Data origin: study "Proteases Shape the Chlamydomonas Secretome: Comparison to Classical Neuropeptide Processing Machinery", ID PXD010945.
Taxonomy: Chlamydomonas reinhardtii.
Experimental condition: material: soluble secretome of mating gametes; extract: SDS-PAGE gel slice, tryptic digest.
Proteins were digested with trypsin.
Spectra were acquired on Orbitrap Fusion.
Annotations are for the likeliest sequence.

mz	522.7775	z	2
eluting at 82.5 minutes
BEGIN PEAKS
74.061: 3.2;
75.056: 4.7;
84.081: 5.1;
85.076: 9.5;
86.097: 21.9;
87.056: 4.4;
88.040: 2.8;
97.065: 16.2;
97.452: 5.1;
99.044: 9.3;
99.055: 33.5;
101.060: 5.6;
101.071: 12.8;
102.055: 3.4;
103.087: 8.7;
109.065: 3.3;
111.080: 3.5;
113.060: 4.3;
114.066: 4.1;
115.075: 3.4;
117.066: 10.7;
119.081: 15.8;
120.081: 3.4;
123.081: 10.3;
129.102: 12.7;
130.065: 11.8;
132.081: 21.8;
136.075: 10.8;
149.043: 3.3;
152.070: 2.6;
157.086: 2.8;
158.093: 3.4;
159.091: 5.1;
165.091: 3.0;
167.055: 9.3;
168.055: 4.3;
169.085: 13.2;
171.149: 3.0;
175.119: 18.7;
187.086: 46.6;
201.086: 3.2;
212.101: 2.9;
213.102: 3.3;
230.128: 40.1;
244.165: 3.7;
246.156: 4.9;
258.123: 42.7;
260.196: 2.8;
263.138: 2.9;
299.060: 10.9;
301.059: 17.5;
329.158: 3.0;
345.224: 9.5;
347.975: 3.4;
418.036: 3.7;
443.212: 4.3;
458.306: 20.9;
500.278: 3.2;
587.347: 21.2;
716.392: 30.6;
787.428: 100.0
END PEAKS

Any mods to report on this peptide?
Modifications to report: none.

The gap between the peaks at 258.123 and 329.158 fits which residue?
The residue mass of alanine (A) is 71.037, which matches the gap of 71.035.

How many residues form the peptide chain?
Length: 9 residues.

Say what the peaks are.
175.119 y1 +R
246.156 y2 +A
345.224 y3 +V
458.306 y4 +L
587.347 y5 +E
716.392 y6 +E
787.428 y7 +A
258.123 b2 +AW
329.158 b3 +A
158.093 y1-17
230.128 a2
201.086 internal-AE
443.212 internal-AEEL
86.097 imm L/I
102.055 imm E
159.091 imm W

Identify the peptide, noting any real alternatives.
AWAEELVAR
Posterior probability: 0.99
Other contenders: n/a